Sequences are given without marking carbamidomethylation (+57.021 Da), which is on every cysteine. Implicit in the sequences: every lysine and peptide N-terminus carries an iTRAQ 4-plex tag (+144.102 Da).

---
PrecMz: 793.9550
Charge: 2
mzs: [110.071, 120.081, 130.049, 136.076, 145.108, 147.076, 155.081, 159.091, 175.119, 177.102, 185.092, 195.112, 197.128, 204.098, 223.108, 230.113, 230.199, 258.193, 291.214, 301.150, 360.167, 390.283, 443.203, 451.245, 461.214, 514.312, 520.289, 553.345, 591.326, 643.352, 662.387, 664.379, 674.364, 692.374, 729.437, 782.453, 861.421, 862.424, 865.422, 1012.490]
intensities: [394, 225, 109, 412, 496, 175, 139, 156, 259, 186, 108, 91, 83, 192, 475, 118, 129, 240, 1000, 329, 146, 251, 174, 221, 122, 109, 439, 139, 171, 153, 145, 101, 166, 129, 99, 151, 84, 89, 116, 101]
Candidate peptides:
1. LFDATLTQYVK - 0.99
Calculated monoisotopic mass: 1585.8959 Da; Matched intensity: 49%; Bond coverage: 8 of 10; Protein match: Tetratricopeptide repeat protein 38 (Ttc38, A3KMP2); Measured neutral mass: 1585.895 Da; Order taken from the database: F2-D3, T7-Q8
Labelled peaks: 120.081: imm F, 136.076: imm Y, 145.108: tag ion, 230.113: int TQ, 230.199: a1, 258.193: b1, 291.214: y1, 390.283: y2, 520.289: b3, 553.345: y3, 591.326: b4, 664.379: y4-NH3, 674.364: b5-H2O, 692.374: b5, 782.453: y5

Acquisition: Source species: Mus musculus. Sample conditions: material: sperm; itraq mix: Cmtm4 knockout and wild type. Proteins were cut into peptides with trypsin. Instrument: Q Exactive.